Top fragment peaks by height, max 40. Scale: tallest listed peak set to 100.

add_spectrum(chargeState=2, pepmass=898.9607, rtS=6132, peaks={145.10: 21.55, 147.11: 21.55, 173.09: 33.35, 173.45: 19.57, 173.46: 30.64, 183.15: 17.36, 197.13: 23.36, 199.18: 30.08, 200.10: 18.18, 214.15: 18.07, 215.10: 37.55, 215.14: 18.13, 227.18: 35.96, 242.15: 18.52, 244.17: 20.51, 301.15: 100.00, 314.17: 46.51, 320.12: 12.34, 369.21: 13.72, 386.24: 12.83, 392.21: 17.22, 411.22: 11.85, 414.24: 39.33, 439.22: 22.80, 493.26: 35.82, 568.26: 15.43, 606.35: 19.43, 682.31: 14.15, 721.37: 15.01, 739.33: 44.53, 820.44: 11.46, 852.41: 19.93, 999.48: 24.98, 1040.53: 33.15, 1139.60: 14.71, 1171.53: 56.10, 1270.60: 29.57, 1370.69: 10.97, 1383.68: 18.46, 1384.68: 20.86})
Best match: TAQILVGDFLGNEYEK
Match probability: 0.99
PTMs: none
Theoretical neutral mass: 1795.8992 Da
Precursor error: +4.2 ppm
Explained intensity: 61%
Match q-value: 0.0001
Source protein: Precorrin-4 C(11)-methyltransferase (cobM, D5R9Z9)
Protein positions: 224-239
Peak annotations:
ion	m/z
a2	145.10
y1	147.11
b2	173.09
int. IL-CO	199.18
int. AQ	200.10
int. QI-CO	214.15
int. IL	227.18
int. QI	242.15
b3	301.15
int. GDF	320.12
a4	386.24
b4	414.24
y3	439.22
y4	568.26
y5	682.31
y6	739.33
y7	852.41
y8	999.48
y10	1171.53
y11	1270.60
y12	1383.68
y12 M+1	1384.68
Likely co-fragmented peptide: VDVLTEVGYVDITGTSK (2+, m/z 898.47): b2 215.10, b3 314.17, y4 392.21, y5 493.26, y6 606.35, y7 721.37, y8 820.44, y10 1040.53, y11 1139.60

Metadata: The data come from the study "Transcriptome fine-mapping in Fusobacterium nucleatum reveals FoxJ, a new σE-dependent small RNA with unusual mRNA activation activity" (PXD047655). Source species: Fusobacterium nucleatum subsp. nucleatum ATCC 23726. Experimental condition: strain: ATCC 23726; material: cells; genome: NZ_CP028109.1. The enzyme used for digestion was trypsin. These are HCD spectra acquired on Orbitrap Fusion.